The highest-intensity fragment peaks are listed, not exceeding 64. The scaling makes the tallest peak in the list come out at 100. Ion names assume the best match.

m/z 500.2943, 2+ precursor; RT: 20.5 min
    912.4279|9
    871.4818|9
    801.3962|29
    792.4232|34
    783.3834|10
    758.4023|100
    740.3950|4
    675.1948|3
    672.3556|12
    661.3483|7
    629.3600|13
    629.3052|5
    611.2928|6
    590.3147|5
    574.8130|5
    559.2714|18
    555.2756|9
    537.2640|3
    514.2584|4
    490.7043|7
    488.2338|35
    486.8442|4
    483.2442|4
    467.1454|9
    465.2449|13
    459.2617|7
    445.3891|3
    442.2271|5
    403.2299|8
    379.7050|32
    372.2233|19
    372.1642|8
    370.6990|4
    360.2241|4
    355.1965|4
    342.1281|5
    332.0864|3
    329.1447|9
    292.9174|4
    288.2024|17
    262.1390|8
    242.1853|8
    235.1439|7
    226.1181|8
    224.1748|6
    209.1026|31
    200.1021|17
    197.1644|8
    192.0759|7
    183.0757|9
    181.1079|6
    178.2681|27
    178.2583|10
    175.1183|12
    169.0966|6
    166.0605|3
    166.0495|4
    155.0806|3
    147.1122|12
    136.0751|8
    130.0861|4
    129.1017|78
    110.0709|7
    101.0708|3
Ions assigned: {"y1-H2O": 129.1017, "y1-NH3": 130.0861, "y1": 147.1122, "b2-H2O": 224.1748, "b2": 242.1853, "y4": 360.2241, "y8-H2O²⁺": 370.6990, "y8²⁺": 379.7050, "int PATEGV": 555.2756, "y6": 590.3147, "y7": 661.3483, "y8-H2O": 740.3950, "y8": 758.4023, "y9": 871.4818}
Best hit: KLPATEGVGK (99%)
Modifications: none; Elemental formula: C44H78N12O14; Monoisotopic mass: 998.5760 Da; Intensity explained: 36%; Neutral mass: 998.574 Da; Order taken from the database: T5-E6, G7-G9

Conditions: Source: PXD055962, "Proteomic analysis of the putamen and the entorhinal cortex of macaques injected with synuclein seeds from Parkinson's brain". The sample: organism: Papio (baboon). The enzyme used for digestion was trypsin. Measured on Orbitrap Fusion Lumos (HCD).